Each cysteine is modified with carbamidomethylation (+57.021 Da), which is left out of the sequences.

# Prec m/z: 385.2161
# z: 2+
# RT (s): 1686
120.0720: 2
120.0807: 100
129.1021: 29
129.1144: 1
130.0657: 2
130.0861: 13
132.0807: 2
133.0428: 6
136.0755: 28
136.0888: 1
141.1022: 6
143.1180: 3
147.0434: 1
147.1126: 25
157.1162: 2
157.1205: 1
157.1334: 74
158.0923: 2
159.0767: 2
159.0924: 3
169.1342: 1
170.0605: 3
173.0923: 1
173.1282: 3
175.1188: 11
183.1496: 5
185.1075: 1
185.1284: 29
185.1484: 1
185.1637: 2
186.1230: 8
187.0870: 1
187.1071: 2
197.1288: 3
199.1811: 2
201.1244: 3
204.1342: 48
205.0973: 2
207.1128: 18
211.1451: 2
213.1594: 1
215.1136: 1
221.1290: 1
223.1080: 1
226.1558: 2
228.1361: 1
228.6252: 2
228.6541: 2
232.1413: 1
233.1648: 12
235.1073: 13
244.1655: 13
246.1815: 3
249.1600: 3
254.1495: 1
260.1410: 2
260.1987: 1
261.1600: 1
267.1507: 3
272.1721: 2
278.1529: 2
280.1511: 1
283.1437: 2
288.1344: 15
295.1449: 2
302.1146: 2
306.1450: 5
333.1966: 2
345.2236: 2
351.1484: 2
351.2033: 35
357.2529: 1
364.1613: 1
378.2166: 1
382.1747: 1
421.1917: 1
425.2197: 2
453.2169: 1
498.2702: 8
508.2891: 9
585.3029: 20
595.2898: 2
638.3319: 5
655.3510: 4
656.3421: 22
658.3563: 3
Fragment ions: 147.1126 -> y_1 +K, 204.1342 -> y_2 +G, 351.2033 -> y_3 +F, 498.2702 -> y_4 +F, 585.3029 -> y_5 +S, 656.3421 -> y_6 +A, 185.1284 -> b_2 +LA, 129.1021 -> y_1-H2O, 130.0861 -> y_1-NH3, 186.1230 -> y_2-H2O, 187.1071 -> y_2-NH3, 638.3319 -> y_6-H2O, 254.1495 -> b_3-H2O, 157.1334 -> a_2, 244.1655 -> a_3, 159.0767 -> AS internal, 205.0973 -> FG internal, 207.1128 -> SF-CO internal, 235.1073 -> SF internal, 267.1507 -> FF-CO internal, 288.1344 -> ASF-H2O internal, 295.1449 -> FF internal, 306.1450 -> ASF internal, 382.1747 -> SFF internal, 120.0807 -> immonium F
Hits:
1. LASFFGK (99%)
Mods: none
Monoisotopic mass: 768.4170 Da
Precursor error: +0.8 ppm
Explained intensity: 74%
Bonds covered: 6 of 6
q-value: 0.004

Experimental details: Proteins were subjected to digestion with trypsin. The peptide ions were fragmented by HCD; the mass spectrometer was Q Exactive HF.